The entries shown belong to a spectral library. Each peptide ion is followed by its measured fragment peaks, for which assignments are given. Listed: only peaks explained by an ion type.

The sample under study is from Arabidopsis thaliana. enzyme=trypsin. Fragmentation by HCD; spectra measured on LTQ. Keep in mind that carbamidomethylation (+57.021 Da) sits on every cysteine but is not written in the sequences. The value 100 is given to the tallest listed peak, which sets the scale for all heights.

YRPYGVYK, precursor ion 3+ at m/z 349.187
112.087 7 immonium R-NH3
129.102 83 y1-H2O
130.086 42 y1-NH3
136.076 83 immonium Y
147.113 100 y1
303.145 32 b2-NH3
310.176 36 y2
320.172 18 b2
466.266 13 y4
637.307 9 b5
Confidence in the match: very high

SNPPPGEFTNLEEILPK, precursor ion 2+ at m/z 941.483
102.055 4 immonium E
120.081 7 immonium F
129.102 13 y1-H2O
130.086 4 y1-NH3
147.113 12 y1
167.118 7 int PP-CO
195.112 12 int PP
202.082 48 b2
226.154 13 y2-H2O
244.165 99 y2
259.091 3 int EE
282.108 5 b3-NH3
299.135 8 b3
357.249 14 y3
379.160 7 b4-NH3
396.187 6 b4
470.334 5 y4
478.230 8 int PPPGE
743.893 13 y13(2+)
792.419 48 y14(2+)
840.945 100 y15(2+)
1203.662 3 y10
1486.779 14 y13
1583.832 10 y14
Confidence in the match: very high

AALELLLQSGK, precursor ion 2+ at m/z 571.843
101.071 46 immonium Q
102.055 23 immonium E
115.087 49 a2
129.102 78 y1-H2O
130.086 41 y1-NH3
143.081 44 b2
147.112 64 y1
204.134 50 y2
256.165 59 b3
291.165 55 y3
356.217 24 int LEL
385.206 31 b4
402.199 23 y4-NH3
419.224 41 y4
532.308 80 y5
645.393 72 y6
758.478 100 y7
887.517 70 y8
Confidence in the match: very high